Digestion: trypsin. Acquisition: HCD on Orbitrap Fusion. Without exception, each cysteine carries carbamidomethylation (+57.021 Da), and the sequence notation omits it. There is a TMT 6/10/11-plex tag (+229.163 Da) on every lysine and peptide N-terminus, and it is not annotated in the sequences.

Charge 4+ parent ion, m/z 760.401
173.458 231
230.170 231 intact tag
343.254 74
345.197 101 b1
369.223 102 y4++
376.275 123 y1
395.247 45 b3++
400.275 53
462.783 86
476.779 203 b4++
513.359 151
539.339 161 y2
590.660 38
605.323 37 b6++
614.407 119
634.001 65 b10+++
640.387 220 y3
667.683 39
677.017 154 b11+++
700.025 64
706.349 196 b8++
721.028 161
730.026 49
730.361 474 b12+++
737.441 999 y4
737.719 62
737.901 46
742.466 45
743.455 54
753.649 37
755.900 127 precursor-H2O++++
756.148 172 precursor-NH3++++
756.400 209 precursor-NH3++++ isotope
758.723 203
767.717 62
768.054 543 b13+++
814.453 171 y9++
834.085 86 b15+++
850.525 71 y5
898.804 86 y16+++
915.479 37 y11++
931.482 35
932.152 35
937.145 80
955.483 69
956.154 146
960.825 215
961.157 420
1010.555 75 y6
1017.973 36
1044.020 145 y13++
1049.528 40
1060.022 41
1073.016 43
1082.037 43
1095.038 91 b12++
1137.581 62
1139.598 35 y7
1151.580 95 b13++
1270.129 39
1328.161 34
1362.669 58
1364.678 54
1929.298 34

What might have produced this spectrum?
- DSKYPCSDKMECLPTYK 99%

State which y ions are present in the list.
y1, y2, y3, y4, y5, y6, y7, y9, y11, y13 and y16.

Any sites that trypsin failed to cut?
Yes; the enzyme missed 2, after K3 and K9.